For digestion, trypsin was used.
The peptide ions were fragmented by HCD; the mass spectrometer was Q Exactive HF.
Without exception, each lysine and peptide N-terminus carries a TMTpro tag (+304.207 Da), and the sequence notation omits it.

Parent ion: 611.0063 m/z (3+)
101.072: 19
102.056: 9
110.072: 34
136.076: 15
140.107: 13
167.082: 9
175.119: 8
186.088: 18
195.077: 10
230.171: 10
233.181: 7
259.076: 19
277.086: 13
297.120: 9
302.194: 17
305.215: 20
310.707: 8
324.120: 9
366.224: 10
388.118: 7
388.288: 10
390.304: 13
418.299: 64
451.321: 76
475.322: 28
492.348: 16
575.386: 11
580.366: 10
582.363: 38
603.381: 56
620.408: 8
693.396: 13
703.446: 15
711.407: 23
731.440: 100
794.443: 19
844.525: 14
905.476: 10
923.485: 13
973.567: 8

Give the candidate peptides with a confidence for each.
IGQQIEM[+15.9949]EMK (confident, 99%)

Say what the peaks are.
731.440  b4+
451.321  y1+
418.299  b1+
603.381  b3+
582.363  y2+
475.322  b2+
711.407  y3+
305.215  tag ion
259.076  internal EM[+15.9949]-H2O
101.072  imm. Q
794.443  y4-CH4SO+
186.088  internal GQ
703.446  a4+
844.525  b5+
923.485  y5-CH4SO+
277.086  internal EM[+15.9949]
390.304  a1+
693.396  y3-H2O+
575.386  a3+
102.056  imm. E
973.567  b6+

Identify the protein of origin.
Titin (Ttn, A2ASS6), residues 3450 to 3459.

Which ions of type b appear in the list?
b1, b2, b3, b4, b5 and b6.

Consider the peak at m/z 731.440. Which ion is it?
The peak at m/z 731.440 belongs to b4+, i.e. the first 4 residues (IGQQ), charge 1+.